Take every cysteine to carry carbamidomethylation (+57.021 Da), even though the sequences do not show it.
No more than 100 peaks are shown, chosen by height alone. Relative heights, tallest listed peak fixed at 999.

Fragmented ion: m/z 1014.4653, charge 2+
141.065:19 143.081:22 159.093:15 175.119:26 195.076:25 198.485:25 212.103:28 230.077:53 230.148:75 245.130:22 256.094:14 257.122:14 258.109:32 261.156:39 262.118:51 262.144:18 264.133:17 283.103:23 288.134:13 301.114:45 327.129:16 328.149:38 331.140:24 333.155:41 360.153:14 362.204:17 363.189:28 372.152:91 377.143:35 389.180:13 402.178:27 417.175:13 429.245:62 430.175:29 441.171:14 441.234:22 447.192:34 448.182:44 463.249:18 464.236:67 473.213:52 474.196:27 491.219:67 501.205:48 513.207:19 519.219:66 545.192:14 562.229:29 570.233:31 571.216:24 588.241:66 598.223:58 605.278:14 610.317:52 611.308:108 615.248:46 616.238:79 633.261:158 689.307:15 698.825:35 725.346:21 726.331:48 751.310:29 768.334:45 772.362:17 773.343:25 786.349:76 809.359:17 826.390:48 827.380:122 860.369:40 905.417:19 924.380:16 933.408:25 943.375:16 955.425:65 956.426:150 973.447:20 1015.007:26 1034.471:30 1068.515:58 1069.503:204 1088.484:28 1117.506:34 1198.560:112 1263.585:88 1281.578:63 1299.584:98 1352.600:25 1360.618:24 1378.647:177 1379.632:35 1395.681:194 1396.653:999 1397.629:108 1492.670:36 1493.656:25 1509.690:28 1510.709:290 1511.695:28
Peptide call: AADGGFNPTELETDFTTKN
Posterior probability: 99%
Modifications: none | Elemental formula: C87H130N22O34 | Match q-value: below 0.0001 | Stretches of unproven order: P8-E10, K18-N19
Assigned peaks:
1395.681: y12+
1378.647: y12-NH3+
633.261: b7+
372.152: b5+
616.238: b7-NH3+
519.219: b6+
955.425: y8+
1281.578: y11-NH3+
1068.515: y9+
230.077: int DGG
610.317: y5+
262.118: int GGF
501.205: b6-H2O+
826.390: y7+
615.248: b7-H2O+
301.114: int ADGG
261.156: y2+
328.149: int PTE
1492.670: y13-NH3+
377.143: int DGGF
258.109: b3+
1509.690: y13+
143.081: b2+
441.234: int PTEL
725.346: y6+
463.249: y4+
809.359: y7-NH3+
362.204: y3+
943.375: b10-NH3+

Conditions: The sample was prepared from Sordaria macrospora. Recorded for this sample: strain: R19027 (wild type); genotype: wild type; genome: PRJNA391581; material: mycelium; time: 7 days; medium: BMM liquid medium; method: trypsin digestion, pH 8. Cleaved with trypsin.